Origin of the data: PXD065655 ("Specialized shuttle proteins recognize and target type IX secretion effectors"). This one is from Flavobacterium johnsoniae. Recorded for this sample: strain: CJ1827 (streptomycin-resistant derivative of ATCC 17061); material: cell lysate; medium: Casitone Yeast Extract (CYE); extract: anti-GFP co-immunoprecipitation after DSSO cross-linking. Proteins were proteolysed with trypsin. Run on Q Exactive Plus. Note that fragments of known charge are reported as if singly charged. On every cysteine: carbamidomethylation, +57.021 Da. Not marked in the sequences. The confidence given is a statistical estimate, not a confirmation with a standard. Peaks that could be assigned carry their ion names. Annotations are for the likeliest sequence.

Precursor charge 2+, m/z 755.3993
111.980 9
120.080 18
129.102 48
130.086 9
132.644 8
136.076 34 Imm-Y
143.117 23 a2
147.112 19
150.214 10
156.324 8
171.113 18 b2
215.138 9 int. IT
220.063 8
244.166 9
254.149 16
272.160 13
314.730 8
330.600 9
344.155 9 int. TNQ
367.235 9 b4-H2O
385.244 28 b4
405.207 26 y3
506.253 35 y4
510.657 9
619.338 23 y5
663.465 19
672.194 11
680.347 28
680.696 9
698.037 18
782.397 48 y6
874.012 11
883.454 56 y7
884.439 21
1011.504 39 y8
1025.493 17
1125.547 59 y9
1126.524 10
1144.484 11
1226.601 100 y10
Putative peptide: GLITNQTYLTTER [confident, 99%]
Intensity explained: 59%